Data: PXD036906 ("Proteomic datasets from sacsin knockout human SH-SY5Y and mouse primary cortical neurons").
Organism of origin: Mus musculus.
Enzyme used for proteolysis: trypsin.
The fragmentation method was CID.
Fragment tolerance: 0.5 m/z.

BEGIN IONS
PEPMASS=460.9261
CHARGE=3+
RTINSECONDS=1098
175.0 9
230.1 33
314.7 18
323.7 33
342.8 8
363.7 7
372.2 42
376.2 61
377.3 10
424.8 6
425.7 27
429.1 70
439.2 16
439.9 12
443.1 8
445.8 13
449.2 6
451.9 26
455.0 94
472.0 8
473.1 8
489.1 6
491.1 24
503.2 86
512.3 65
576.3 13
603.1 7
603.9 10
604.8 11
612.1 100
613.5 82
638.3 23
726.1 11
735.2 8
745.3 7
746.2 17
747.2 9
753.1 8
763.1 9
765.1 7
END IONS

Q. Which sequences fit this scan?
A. (+229.16)-QNRDFDK(+229.16) (99%)

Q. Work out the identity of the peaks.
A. b3^2+ = 314.7, b4^2+ = 372.2, y1 = 376.2, b5^2+ = 445.8, b2 = 472.0, y2-H2O = 473.1, y2 = 491.1, b6^2+ = 503.2, y6^2+ = 512.3, y3 = 638.3, y4 = 753.1

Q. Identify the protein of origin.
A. Ras-specific guanine nucleotide-releasing factor 1 (Rasgrf1, P27671), residues 356 to 362 (not unique: other genes encoding it, 1).